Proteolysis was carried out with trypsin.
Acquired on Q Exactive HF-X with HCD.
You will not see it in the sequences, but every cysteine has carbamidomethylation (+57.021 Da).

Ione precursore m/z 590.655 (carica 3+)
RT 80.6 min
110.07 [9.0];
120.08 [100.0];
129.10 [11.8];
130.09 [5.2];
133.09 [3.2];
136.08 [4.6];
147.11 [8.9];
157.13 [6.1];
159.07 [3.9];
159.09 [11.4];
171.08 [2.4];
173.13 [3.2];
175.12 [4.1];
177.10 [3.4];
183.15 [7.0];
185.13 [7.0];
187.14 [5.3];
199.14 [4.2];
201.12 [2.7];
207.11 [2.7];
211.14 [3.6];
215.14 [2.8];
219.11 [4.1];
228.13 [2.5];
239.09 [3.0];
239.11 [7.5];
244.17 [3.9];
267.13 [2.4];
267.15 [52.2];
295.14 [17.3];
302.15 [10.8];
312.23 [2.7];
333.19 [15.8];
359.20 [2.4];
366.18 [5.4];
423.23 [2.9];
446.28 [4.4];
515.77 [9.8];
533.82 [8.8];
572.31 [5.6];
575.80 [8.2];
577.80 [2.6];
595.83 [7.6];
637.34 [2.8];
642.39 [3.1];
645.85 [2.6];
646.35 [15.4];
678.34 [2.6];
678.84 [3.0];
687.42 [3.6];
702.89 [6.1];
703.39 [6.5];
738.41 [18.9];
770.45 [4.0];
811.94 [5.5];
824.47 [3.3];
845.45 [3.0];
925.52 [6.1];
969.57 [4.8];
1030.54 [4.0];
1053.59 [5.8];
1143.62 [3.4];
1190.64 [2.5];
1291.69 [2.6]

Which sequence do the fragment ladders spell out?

The precursor has m/z 590.655 and charge 3+, which gives a neutral mass of 1768.943 Da.

y ladder from the C-terminus, baseline water + proton = 19.018:
y1 147.11: +128.09 = K
y2 333.19: +186.08 = W
y3 446.28: +113.09 = L/I
y5 687.42: +241.14 = perhaps L/I + Q (order unknown)
y6 824.47: +137.05 = H
y7 925.52: +101.05 = T
y8 1053.59: +128.07 = Q
y9 1190.64: +137.05 = H
y10 1291.69: +101.05 = T
Last y -> MH+ (whole peptide): 478.26 = a stretch of undetermined residues

In the b series, reading runs from the N-terminus and begins at a proton (1.007):
b2 295.14: +294.13 = tentatively F + F
b3 366.18: +71.04 = A

Across the two ladders, b 366.18 to the complement of y 1291.69: 113.09 = L/I

Result: (294.13 Da)ALTHQTH(241.14 Da)LWK, incomplete where a mass is shown. L = Leu or Ile.

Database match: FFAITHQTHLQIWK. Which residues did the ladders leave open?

294.13 Da is FF, whose residues add up to 294.137.
241.14 Da is LQ, whose residues add up to 241.143.
Total: 1768.941 Da calculated, 1768.943 Da from the precursor.

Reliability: 99%
Annotated peaks: Imm-H at 110.07; Imm-F at 120.08; y1-H2O at 129.10; y1-NH3 at 130.09; y1 at 147.11; internal AI-CO at 157.13; Imm-W at 159.09; internal AI at 185.13; internal IT-CO at 187.14; internal IT at 215.14; internal FA at 219.11; internal TH at 239.11; a2 at 267.15; b2 at 295.14; y2 at 333.19; b3 at 366.18; internal AITH at 423.23; y3 at 446.28; y9 2+ at 595.83; y10-H2O 2+ at 637.34; y10 2+ at 646.35; y5 at 687.42; y11 2+ at 702.89; y11 2+ isotope at 703.39; y12 2+ at 738.41; y13 2+ at 811.94; y6 at 824.47; y7 at 925.52; y8 at 1053.59; y9 at 1190.64; y10 at 1291.69
Likely also present: VVLVQLAVPSR/2 at m/z 590.87, with y1 at 175.12; b2 at 199.14; b3 at 312.23; y3 at 359.20; y6 at 642.39; y7 at 770.45